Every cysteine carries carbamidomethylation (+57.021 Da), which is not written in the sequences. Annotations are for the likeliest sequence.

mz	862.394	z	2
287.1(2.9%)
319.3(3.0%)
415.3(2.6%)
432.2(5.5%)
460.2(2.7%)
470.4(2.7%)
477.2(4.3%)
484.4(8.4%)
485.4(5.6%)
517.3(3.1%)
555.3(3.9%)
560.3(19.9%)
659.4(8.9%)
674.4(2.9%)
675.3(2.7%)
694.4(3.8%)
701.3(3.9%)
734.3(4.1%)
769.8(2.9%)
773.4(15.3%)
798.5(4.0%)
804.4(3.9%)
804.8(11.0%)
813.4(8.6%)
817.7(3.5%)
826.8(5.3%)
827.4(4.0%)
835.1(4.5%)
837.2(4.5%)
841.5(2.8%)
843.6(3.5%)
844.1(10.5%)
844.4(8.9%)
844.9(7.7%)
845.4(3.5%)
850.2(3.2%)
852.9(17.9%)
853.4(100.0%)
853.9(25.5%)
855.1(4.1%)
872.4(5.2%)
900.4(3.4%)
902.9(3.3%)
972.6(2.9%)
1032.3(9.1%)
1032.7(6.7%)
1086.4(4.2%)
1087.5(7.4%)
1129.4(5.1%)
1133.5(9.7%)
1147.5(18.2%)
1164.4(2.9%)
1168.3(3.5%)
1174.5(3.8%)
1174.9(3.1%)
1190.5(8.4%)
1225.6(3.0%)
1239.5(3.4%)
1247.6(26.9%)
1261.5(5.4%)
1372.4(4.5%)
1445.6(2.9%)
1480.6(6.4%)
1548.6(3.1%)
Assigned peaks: 560.3 y(5), 659.4 y(6), 773.4 y(7), 872.4 y(8), 1133.5 y(10), 1190.5 y(11), 1247.6 y(12), 734.3 y(14)++, 769.8 y(15)++, 798.5 y(16)++, 477.2 b(5), 1164.4 b(12), 1480.6 b(15), 460.2 b(5)-NH3, 517.3 b(6)-NH3, 674.4 b(8)-H2O, 1147.5 b(12)-NH3, 853.4 prec-H2O++
Candidate: QGAGYGGTCVNVGCVPK
Reliability: 99%
Chemical formula: C71H114N22O24S2; Calculated mass: 1722.7818 Da; Bond coverage: 11 of 16; Protein match: Glutathione-disulfide reductase (AB1Y20_002319, A0AB34JAR2); Protein positions: 46-62; Organism: Prymnesium parvum; Observed mass: 1722.773 Da; Order taken from the database: G4-Y5, T8-C9, G13-V15, P16-K17

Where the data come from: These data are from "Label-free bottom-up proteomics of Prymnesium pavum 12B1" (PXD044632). The sample is from Prymnesium parvum. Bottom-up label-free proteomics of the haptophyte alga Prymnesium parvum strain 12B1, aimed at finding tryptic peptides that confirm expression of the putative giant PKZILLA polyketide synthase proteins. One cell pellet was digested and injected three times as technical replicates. Sample details: strain: 12B1; material: lyophilized cell pellet; extract: tryptic peptides (urea/SDS lysate). The digestion used trypsin. Fragmentation: CID; instrument: Orbitrap Fusion. MS2 resolution: low (0.5 m/z tolerance).